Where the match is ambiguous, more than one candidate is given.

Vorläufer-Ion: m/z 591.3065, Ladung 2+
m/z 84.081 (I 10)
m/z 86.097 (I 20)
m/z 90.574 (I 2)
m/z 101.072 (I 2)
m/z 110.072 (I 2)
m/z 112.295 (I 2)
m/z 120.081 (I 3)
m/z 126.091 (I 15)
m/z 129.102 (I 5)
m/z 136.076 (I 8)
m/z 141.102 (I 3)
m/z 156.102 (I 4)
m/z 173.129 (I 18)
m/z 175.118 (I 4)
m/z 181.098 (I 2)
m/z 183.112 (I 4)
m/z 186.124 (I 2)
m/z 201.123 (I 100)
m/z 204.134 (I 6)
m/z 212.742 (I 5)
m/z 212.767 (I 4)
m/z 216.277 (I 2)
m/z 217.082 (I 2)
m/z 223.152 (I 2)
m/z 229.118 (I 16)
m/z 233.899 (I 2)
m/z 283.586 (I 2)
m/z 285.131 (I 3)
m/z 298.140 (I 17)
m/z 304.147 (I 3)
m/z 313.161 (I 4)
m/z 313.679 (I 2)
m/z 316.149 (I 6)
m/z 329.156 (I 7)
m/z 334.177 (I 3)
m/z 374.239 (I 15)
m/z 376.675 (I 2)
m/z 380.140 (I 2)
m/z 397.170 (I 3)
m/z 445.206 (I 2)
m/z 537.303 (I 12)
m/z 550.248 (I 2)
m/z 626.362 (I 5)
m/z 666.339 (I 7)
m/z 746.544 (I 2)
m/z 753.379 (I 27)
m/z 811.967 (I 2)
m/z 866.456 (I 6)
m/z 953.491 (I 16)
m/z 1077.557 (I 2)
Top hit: DISLSEYK(ac)GK [0.99]
Modified residues: acetylation on K8
Chemical formula: C52H84N12O19
Calculated mass: 1180.5976 Da
Intensity explained: 74%
Organism: Mus musculus
Order not fixed by the main ion series: D1-I2, G9-K10
Identified fragments: a(2) (201.123); y(6) (753.379); immonium L/I (86.097); b(3)-H2O (298.140); b(2) (229.118); y(8) (953.491); y(3) (374.239); immonium K(ac)-NH3 (126.091); y(4) (537.303); immonium K-NH3 (84.081); immonium Y (136.076); y(5) (666.339); b(3) (316.149); y(7) (866.456); y(2) (204.134); y(1)-H2O (129.102); internal YK(ac) (334.177); internal SE (217.082); internal SEYK(ac) (550.248); y(2)-H2O (186.124)

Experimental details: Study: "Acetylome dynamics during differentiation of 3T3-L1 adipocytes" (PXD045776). The sample analysed here came from Mus musculus. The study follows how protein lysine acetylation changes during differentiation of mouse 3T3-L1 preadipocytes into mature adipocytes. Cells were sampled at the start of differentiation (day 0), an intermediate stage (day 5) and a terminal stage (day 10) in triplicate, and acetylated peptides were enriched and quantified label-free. Experimental condition: strain: 3T3-L1; material: differentiating adipocyte cells; extract: acetyl-lysine peptide immunoaffinity enrichment. Enzyme used for proteolysis: trypsin. Data acquired on Q Exactive HF.